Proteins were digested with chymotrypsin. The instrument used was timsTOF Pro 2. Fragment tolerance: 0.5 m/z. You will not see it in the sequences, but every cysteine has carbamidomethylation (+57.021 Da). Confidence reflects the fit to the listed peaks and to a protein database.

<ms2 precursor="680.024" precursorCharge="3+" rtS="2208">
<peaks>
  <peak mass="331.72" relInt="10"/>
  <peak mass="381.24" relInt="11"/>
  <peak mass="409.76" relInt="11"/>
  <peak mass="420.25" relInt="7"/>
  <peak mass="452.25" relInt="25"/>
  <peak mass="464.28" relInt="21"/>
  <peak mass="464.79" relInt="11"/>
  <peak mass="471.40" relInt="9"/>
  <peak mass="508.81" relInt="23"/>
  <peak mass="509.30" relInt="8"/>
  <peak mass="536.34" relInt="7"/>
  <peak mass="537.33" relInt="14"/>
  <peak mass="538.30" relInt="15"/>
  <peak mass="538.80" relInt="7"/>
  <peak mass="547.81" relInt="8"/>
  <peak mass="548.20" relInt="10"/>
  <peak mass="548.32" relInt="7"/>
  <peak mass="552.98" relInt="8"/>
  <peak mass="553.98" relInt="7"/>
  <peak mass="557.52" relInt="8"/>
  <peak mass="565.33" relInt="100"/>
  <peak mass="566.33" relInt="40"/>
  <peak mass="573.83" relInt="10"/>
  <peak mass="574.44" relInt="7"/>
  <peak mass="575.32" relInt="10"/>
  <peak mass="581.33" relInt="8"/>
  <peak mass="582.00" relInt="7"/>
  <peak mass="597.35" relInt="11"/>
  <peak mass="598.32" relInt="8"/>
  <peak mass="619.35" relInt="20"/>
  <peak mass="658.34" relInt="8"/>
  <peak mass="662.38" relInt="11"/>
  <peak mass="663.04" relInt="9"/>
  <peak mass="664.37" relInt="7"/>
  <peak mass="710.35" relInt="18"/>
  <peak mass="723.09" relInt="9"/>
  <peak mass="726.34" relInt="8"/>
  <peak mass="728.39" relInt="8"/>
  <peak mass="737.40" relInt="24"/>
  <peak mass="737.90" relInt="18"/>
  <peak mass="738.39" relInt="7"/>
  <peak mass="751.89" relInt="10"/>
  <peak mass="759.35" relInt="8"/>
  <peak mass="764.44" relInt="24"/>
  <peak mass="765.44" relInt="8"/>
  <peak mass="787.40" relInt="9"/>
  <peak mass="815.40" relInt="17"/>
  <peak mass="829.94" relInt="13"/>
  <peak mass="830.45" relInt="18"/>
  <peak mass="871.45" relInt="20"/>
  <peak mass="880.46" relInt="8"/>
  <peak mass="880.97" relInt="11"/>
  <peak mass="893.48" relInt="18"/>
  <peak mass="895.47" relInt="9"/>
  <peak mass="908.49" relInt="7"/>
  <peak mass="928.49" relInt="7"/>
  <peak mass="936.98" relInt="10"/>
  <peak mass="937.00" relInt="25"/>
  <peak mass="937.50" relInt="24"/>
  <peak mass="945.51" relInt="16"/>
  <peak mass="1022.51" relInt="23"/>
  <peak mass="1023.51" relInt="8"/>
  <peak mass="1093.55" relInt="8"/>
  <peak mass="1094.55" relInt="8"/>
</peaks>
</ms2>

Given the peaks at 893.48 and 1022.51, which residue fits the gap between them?
Observed 129.03, residue mass 129.04, matched to glutamate (E).

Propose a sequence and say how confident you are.
HLSNIPPSVAEEDLRTLF
Assignment confidence: high

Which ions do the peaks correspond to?
536.34 (y4), 764.44 (y6), 893.48 (y7), 1022.51 (y8), 1093.55 (y9), 737.40 (y13(2+)), 452.25 (b4), 565.33 (b5), 662.38 (b6), 331.72 (b6(2+)), 759.35 (b7), 945.51 (b9), 508.81 (b10(2+)), 751.89 (b14(2+)), 829.94 (b15(2+)), 880.46 (b16(2+)), 937.00 (b17(2+)), 548.32 (b5-17), 464.28 (b9-18(2+)), 871.45 (b16-18(2+)), 537.33 (a5), 566.33 (b5 M+1), 765.44 (y6 M+1), 1023.51 (y8 M+1)